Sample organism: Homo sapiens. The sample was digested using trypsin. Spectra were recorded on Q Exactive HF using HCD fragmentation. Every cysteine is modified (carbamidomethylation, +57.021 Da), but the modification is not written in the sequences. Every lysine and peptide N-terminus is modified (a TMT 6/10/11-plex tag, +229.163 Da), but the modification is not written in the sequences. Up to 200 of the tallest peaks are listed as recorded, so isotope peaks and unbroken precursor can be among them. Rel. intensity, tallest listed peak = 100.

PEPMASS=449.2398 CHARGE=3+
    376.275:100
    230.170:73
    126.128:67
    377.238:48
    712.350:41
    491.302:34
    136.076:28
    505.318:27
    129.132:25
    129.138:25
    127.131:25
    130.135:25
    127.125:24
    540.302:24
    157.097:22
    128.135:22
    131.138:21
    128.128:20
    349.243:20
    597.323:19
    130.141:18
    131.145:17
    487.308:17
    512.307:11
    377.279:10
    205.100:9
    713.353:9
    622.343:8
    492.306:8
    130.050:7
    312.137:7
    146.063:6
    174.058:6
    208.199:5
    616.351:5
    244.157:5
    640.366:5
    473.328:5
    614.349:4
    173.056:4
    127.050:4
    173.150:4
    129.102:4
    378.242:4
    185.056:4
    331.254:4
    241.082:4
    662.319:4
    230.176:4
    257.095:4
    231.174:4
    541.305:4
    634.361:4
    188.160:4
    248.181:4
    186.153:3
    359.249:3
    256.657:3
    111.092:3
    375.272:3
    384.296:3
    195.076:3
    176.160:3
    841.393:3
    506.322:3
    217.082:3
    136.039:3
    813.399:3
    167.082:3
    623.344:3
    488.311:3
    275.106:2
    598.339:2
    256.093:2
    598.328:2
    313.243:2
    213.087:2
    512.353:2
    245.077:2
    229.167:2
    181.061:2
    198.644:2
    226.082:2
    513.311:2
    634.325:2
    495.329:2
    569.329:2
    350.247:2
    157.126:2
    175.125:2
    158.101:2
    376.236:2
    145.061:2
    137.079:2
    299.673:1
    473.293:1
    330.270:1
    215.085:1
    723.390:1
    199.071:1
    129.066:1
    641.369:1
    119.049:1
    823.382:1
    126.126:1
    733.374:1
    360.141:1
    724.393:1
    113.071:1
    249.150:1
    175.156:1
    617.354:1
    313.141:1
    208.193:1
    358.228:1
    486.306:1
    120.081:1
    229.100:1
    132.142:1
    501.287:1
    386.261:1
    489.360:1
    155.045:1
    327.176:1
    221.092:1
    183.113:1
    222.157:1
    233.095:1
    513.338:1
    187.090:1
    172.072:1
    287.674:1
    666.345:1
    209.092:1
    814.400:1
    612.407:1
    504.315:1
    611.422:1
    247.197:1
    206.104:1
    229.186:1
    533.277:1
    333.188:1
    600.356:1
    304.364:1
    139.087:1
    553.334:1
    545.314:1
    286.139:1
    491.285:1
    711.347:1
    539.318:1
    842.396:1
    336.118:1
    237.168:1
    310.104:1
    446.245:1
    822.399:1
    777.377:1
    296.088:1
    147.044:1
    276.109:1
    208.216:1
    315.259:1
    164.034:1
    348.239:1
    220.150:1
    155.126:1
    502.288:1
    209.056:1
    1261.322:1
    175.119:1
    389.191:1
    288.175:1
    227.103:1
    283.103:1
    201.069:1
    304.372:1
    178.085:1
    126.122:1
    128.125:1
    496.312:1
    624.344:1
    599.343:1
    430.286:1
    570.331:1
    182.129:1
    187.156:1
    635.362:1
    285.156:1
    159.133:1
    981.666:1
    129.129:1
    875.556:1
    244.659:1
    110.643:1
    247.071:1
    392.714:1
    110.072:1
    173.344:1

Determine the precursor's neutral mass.
1344.698 Da, calculated as (m/z − 1.00728) × 3.

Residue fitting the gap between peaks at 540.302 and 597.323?
A residue mass of 57.021, that of glycine (G), matches the observed gap of 57.021.

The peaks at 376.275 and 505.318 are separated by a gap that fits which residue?
The interval measures 129.043 and matches glutamate (E), residue mass 129.043.

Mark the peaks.
376.275 -> y1, 505.318 -> y2, 634.361 -> y3, 377.238 -> b1, 540.302 -> b2, 597.323 -> b3, 712.350 -> b4, 841.393 -> b5, 359.249 -> y1-NH3, 487.308 -> y2-H2O, 244.157 -> y2-H2O^2, 616.351 -> y3-H2O, 823.382 -> b5-H2O, 349.243 -> a1, 512.307 -> a2, 569.329 -> a3, 813.399 -> a5, 145.061 -> int(GD-CO), 173.056 -> int(GD), 217.082 -> int(DE-CO), 221.092 -> int(YG), 245.077 -> int(DE), 336.118 -> int(YGD), 120.081 -> immonium F, 136.076 -> immonium Y, 230.170 -> intact tag, 126.122 -> reporter, 126.126 -> reporter, 126.128 -> reporter, 127.125 -> reporter, 127.131 -> reporter, 128.125 -> reporter, 128.128 -> reporter, 128.135 -> reporter, 129.129 -> reporter, 129.132 -> reporter, 129.138 -> reporter, 130.135 -> reporter, 130.141 -> reporter, 131.138 -> reporter, 131.145 -> reporter, 132.142 -> reporter 13C, 137.079 -> immonium Y 13C, 231.174 -> intact tag 13C, 244.659 -> y2-H2O^2 13C, 350.247 -> a1 13C, 377.279 -> y1 13C, 378.242 -> b1 13C, 488.311 -> y2-H2O 13C, 506.322 -> y2 13C, 513.311 -> a2 13C, 541.305 -> b2 13C, 570.331 -> a3 13C, 598.328 -> b3 13C, 617.354 -> y3-H2O 13C, 635.362 -> y3 13C, 713.353 -> b4 13C, 814.400 -> a5 13C, 842.396 -> b5 13C

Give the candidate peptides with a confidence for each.
- FYGDEEK, secure

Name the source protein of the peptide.
Calreticulin (CALR, P27797), residues 56 to 62.

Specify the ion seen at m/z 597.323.
The ion b3 gives the peak at m/z 597.323; it corresponds to the first 3 residues (FYG), charge 1+.

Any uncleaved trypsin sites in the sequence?
Zero.